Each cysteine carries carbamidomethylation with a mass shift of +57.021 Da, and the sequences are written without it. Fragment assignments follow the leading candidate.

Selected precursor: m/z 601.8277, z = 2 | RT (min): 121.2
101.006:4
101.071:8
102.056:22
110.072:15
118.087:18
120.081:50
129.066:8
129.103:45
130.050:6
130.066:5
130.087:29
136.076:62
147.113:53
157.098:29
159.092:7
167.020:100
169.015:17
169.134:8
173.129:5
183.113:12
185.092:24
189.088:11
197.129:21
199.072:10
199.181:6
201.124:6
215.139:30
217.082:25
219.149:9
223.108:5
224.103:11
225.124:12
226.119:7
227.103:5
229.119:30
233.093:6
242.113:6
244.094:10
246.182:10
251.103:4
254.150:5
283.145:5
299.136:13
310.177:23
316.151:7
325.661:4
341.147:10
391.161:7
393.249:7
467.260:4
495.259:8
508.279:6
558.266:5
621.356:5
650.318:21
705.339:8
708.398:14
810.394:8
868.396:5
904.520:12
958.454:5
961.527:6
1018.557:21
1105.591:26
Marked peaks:
120.081  Imm-F
129.103  y1-H2O
130.087  y1-NH3
147.113  y1
157.098  a2
185.092  b2
224.103  b3-H2O
242.113  b3
246.182  y2
254.150  internal GPV
299.136  b4
316.151  internal SLD
393.249  y3
467.260  a6
495.259  b6
508.279  y4
621.356  y5
708.398  y6
810.394  b9
904.520  y8
961.527  y9
1018.557  y10
1105.591  y11
Possible identities:
1. PSGGPVSLDFVK (99%)
PTMs: none; Mass error: +5.4 ppm; Intensity explained: 41%; Backbone bonds with an ion: 10 of 11; Source protein: Sarcosine dehydrogenase, mitochondrial (SARDH, Q9UL12); Protein positions: 873-884; Neutral mass: 1201.641 Da; Order not shown by the fragments: P5-V6

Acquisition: The analysed material came from Homo sapiens. The sample: method: Q Exactive, LC-MS/MS. Fragmentation = HCD.